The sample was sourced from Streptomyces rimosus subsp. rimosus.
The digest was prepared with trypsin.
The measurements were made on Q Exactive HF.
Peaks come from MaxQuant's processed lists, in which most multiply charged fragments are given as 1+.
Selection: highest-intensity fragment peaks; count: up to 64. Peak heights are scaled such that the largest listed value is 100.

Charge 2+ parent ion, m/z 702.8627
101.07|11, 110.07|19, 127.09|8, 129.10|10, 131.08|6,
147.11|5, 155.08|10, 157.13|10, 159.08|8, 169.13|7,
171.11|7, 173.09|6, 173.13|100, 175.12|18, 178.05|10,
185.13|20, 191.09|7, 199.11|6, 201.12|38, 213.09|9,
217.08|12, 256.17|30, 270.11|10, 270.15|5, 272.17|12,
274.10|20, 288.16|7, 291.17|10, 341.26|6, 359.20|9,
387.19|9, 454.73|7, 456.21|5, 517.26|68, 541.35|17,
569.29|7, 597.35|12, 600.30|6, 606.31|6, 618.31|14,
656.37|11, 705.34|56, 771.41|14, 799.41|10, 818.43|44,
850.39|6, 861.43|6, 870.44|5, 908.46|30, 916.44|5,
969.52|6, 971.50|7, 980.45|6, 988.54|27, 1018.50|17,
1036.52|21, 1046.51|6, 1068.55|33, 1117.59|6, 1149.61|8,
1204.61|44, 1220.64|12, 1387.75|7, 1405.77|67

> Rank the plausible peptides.
TVSEGLISTPEGSK - 0.99

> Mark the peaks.
147.11,y1 +K
291.17,y3 +GS
517.26,y5 +PE
618.31,y6 +T
705.34,y7 +S
818.43,y8 +I
988.54,y10 +GL
1117.59,y11 +E
1204.61,y12 +S
201.12,b2 +TV
288.16,b3 +S
129.10,y1-H2O
600.30,y6-H2O
270.15,b3-H2O
456.21,b5-H2O
569.29,b6-H2O
173.13,a2
171.11,int. GL
199.11,int. TP
217.08,int. SE
274.10,int. SEG
387.19,int. SEGL

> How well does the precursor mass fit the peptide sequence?
The m/z should be 702.8645 in theory, so the error is -2.5 ppm.

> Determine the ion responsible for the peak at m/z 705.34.
Peak at m/z 705.34, assigned y7: the last 7 residues (STPEGSK), charge 1+.